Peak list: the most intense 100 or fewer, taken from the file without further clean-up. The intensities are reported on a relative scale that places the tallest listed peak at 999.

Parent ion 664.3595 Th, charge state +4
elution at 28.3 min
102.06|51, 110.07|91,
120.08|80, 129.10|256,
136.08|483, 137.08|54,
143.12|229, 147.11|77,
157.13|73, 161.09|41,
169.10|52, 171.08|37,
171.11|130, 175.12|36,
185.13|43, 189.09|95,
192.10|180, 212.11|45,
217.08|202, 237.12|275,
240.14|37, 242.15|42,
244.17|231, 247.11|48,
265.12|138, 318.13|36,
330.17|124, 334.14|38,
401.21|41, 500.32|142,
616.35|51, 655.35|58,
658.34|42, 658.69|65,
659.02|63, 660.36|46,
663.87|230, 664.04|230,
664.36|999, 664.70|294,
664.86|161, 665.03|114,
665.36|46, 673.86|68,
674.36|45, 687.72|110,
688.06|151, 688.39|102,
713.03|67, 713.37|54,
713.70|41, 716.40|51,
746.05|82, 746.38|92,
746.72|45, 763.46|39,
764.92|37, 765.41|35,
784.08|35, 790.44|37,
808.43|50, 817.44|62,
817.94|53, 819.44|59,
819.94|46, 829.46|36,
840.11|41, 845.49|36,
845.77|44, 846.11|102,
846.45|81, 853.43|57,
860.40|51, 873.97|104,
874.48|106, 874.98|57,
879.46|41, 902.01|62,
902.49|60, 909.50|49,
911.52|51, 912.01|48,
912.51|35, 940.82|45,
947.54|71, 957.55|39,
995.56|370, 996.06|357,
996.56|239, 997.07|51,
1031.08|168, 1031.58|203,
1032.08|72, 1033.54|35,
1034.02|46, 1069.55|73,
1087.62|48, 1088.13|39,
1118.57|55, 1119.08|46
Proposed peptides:
1. YTSEIAPALQQKFGYKNVMQIPK	confident
Mass error: +5.7 ppm
Share of listed intensity explained: 40%
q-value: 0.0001
Organism: Acididesulfobacillus acetoxydans
Neutral mass: 2653.409 Da
Residues whose order the peaks leave open: Y1-T2, S3-E4, P7-A8, L9-Y15, N17-V18, M19-I21
Peaks accounted for: 102.06: imm(E); 120.08: imm(F); 129.10: y1-H2O; 136.08: imm(Y); 137.08: imm(Y) iso1; 147.11: y1; 237.12: a2; 240.14: int. APA; 244.17: y2; 247.11: b2-H2O; 265.12: b2; 318.13: int. TSE; 330.17: int. SEI; 334.14: b3-H2O; 401.21: int. SEIA; 616.35: y5; 687.72: y18^3; 688.06: y18^3 iso1; 829.46: y7; 911.52: y15^2; 912.01: y15^2 iso1; 912.51: y15^2 iso2; 957.55: y8; 995.56: y17^2; 996.06: y17^2 iso1; 996.56: y17^2 iso2; 997.07: y17^2 iso3; 1031.08: y18^2; 1031.58: y18^2 iso1; 1032.08: y18^2 iso2; 1087.62: y19^2; 1088.13: y19^2 iso1

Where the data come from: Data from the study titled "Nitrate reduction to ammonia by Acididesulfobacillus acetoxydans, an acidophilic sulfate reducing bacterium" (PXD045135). Biological source: Acididesulfobacillus acetoxydans. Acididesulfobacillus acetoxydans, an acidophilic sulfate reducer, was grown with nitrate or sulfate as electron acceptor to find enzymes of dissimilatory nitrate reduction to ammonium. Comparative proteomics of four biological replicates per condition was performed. Sample conditions: strain: DSM 29876; material: cells; medium: anoxic basal medium with glycerol and yeast extract; time: mid-exponential phase; treatment: sulfate as electron acceptor (20 mM sulfate). Digestion was done with trypsin. Measured on Orbitrap Exploris 480 (HCD).